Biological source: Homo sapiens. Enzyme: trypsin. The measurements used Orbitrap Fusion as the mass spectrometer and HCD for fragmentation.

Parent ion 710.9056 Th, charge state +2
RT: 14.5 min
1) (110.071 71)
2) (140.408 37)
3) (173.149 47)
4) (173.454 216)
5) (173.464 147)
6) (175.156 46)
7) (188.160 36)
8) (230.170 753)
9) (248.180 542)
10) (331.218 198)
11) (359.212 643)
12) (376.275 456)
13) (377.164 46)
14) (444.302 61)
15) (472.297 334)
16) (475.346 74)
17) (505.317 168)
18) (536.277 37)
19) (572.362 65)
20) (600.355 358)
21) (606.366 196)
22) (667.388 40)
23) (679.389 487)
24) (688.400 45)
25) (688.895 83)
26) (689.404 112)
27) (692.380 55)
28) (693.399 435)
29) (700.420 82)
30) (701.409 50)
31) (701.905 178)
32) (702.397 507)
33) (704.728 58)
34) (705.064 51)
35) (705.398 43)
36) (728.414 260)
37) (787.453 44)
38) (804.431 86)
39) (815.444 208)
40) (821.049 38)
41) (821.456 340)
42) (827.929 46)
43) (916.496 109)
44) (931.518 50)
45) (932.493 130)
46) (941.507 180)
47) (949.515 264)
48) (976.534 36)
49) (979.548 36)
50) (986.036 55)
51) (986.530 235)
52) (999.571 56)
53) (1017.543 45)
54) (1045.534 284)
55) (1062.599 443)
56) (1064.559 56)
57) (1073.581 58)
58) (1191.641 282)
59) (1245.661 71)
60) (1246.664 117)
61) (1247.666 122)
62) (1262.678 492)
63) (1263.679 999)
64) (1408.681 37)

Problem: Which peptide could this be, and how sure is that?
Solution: [TMT6plex]-ELQQSTEK[TMT6plex] (confidence 99%)

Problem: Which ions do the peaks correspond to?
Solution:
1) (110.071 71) [unknown]
2) (140.408 37) [unknown]
3) (173.149 47) [unknown]
4) (173.454 216) [unknown]
5) (173.464 147) [unknown]
6) (175.156 46) [unknown]
7) (188.160 36) [unknown]
8) (230.170 753) [cleaved tag]
9) (248.180 542) [unknown]
10) (331.218 198) [a1]
11) (359.212 643) [b1]
12) (376.275 456) [y1]
13) (377.164 46) [unknown]
14) (444.302 61) [a2]
15) (472.297 334) [b2]
16) (475.346 74) [unknown]
17) (505.317 168) [y2]
18) (536.277 37) [unknown]
19) (572.362 65) [a3]
20) (600.355 358) [b3]
21) (606.366 196) [y3]
22) (667.388 40) [unknown]
23) (679.389 487) [unknown]
24) (688.400 45) [unknown]
25) (688.895 83) [unknown]
26) (689.404 112) [unknown]
27) (692.380 55) [unknown]
28) (693.399 435) [y4]
29) (700.420 82) [a4]
30) (701.409 50) [unknown]
31) (701.905 178) [precursor-H2O++]
32) (702.397 507) [precursor-NH3++]
33) (704.728 58) [unknown]
34) (705.064 51) [unknown]
35) (705.398 43) [unknown]
36) (728.414 260) [b4]
37) (787.453 44) [a5]
38) (804.431 86) [y5-NH3]
39) (815.444 208) [b5]
40) (821.049 38) [unknown]
41) (821.456 340) [y5]
42) (827.929 46) [unknown]
43) (916.496 109) [b6]
44) (931.518 50) [unknown]
45) (932.493 130) [y6-NH3]
46) (941.507 180) [unknown]
47) (949.515 264) [y6]
48) (976.534 36) [unknown]
49) (979.548 36) [unknown]
50) (986.036 55) [unknown]
51) (986.530 235) [unknown]
52) (999.571 56) [unknown]
53) (1017.543 45) [a7]
54) (1045.534 284) [b7]
55) (1062.599 443) [y7]
56) (1064.559 56) [unknown]
57) (1073.581 58) [unknown]
58) (1191.641 282) [unknown]
59) (1245.661 71) [unknown]
60) (1246.664 117) [unknown]
61) (1247.666 122) [unknown]
62) (1262.678 492) [unknown]
63) (1263.679 999) [unknown]
64) (1408.681 37) [unknown]

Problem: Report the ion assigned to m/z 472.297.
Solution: The identity of the m/z 472.297 peak is b2: the first 2 residues (EL), charge 1+.

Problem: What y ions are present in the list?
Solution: y1, y2, y3, y4, y5, y6 and y7.